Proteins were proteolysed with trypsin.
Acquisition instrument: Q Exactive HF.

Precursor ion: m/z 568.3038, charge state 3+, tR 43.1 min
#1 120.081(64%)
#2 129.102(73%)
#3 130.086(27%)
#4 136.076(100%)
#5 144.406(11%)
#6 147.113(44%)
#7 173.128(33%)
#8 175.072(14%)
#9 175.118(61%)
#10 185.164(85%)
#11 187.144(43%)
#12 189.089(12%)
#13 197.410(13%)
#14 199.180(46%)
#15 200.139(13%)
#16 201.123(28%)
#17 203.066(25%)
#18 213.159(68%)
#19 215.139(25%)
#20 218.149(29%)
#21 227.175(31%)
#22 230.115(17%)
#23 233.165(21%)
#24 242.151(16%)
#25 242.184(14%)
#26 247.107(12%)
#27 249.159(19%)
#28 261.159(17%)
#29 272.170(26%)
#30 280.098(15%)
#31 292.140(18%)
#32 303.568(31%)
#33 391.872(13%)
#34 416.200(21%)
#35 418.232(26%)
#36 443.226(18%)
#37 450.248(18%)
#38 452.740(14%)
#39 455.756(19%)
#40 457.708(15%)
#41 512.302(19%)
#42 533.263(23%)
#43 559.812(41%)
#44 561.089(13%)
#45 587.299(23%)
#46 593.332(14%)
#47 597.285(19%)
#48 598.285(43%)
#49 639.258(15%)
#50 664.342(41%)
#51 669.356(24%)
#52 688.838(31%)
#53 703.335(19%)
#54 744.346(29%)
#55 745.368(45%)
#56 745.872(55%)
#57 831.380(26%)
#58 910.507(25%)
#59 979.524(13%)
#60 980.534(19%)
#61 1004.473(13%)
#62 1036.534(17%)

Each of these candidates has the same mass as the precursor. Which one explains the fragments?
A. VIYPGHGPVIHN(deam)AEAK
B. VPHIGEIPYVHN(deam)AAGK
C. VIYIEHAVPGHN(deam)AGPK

A, i.e. VIYPGHGPVIHN(deam)AEAK.

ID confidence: secure
Peak assignments: y1-H2O = 129.10, y1-NH3 = 130.09, Imm-Y = 136.08, y1 = 147.11, a2 = 185.16, y2-H2O = 200.14, y2-NH3 = 201.12, b2 = 213.16, y2 = 218.15, int(PGH) = 292.14, y4 = 418.23, y13^3+ = 443.23, y5 = 533.26, y11^2+ = 587.30, y13^2+ = 664.34, y14^2+ = 745.87, y9 = 979.52, y10 = 1036.53